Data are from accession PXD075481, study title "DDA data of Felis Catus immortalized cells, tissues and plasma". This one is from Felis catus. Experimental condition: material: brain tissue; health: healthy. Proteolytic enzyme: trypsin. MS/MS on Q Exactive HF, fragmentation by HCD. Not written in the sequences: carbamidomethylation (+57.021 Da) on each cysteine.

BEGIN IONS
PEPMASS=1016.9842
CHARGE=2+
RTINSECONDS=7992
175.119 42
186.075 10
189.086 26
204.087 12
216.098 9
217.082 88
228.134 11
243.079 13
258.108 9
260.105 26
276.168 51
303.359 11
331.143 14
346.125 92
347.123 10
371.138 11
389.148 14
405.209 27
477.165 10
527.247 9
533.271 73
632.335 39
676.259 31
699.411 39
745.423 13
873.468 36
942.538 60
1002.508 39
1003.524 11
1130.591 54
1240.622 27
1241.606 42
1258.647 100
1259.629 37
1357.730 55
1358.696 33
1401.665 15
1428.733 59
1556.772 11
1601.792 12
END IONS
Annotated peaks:
- 175.12: y1
- 189.09: a2
- 217.08: b2
- 228.13: internal VQ
- 258.11: internal QE
- 260.11: internal MQ
- 276.17: y2
- 331.14: internal MQA
- 346.13: b3
- 371.14: internal EMQ-H2O
- 389.15: internal EMQ
- 405.21: y3
- 477.17: b4
- 533.27: y4
- 632.34: y5
- 676.26: b6
- 745.42: y6
- 873.47: y7
- 1002.51: y8
- 1130.59: y9
- 1240.62: y10-H2O
- 1241.61: y10-NH3
- 1258.65: y10
- 1357.73: y11
- 1428.73: y12
- 1556.77: y13
Assignment: SEEMQAVQQEQLVQETR
Reliability: almost certain
Modifications: none | Matched intensity: 78% | Bonds covered: 15 of 16 | Protein match: Plectin (PYGM, A0ABI7VTX6) | Location: 2859-2875 | Taxon: Felis catus | Precursor neutral mass: 2031.954 Da | Order taken from the database: S1-E2